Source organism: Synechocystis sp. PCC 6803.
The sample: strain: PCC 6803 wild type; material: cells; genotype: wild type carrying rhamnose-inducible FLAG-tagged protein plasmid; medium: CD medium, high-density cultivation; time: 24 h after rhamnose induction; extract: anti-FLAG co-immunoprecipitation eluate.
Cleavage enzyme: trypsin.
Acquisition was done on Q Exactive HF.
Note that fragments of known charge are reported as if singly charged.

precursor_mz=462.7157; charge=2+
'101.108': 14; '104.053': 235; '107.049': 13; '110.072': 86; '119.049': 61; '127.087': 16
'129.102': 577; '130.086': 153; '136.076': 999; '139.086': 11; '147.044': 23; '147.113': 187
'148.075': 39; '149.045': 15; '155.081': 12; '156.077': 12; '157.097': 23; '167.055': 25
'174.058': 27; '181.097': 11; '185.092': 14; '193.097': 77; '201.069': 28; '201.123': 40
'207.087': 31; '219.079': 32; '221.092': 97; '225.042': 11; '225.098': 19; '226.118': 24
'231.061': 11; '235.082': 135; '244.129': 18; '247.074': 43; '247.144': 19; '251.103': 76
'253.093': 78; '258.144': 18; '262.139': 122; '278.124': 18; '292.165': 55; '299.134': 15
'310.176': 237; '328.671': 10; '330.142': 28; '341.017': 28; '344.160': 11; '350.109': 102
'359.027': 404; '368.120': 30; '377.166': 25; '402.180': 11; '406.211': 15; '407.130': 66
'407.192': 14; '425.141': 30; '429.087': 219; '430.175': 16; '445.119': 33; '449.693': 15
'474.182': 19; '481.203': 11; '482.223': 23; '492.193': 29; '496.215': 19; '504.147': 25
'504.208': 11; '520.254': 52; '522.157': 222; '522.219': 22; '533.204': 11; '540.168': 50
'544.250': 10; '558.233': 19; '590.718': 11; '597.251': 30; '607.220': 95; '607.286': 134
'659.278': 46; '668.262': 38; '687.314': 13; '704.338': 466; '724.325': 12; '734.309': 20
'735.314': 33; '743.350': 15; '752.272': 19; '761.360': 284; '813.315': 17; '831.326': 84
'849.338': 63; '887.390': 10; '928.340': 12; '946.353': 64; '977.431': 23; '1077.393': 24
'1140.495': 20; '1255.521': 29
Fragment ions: 147.113 y1; 406.211 y3; 520.254 y4; 607.286 y5; 704.338 y6; 761.360 y7; 221.092 b2; 129.102 y1-H2O; 130.086 y1-NH3; 258.144 y2-NH3; 687.314 y6-NH3; 344.160 y6-NH3 2+; 743.350 y7-H2O; 193.097 a2; 299.134 int(PSN); 430.175 int(PSNM); 558.233 int(PSNMQ); 101.108 imm K; 104.053 imm M; 136.076 imm Y
Leading candidate: YGPSNMQK
Probability: 0.99
Modifications: none
Formula: C39H61N11O13S
Calculated mass: 923.4171 Da
Precursor mass error: -0.3 ppm
Intensity explained: 49%
Bonds covered: 6 of 7
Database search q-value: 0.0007
Protein: Phycobiliprotein ApcE (apcE, Q55544)
Position in protein: 144-151
Organism: Synechocystis sp.
Precursor neutral mass: 923.417 Da